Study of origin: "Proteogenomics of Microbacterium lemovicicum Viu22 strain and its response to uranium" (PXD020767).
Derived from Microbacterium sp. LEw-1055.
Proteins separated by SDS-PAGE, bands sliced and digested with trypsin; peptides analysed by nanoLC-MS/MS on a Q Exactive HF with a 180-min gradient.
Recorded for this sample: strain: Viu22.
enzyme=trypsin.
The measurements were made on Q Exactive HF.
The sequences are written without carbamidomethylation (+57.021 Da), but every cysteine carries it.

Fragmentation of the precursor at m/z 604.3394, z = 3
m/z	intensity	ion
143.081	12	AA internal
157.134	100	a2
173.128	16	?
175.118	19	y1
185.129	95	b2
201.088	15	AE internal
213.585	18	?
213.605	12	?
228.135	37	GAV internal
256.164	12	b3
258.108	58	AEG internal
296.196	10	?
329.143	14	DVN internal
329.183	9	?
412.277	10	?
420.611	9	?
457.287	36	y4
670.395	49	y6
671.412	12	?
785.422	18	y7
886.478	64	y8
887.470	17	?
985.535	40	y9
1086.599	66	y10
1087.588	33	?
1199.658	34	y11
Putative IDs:
1. LAAEGAVLTVTDVNPGKR - 99%
Mods: none
Molecular formula: C78H135N23O26
Share of listed intensity explained: 82%
Backbone bonds with an ion: 10 of 17
Observed mass: 1809.996 Da
Residues whose order the peaks leave open: L1-A2, E4-V7, V13-N14, P15-K17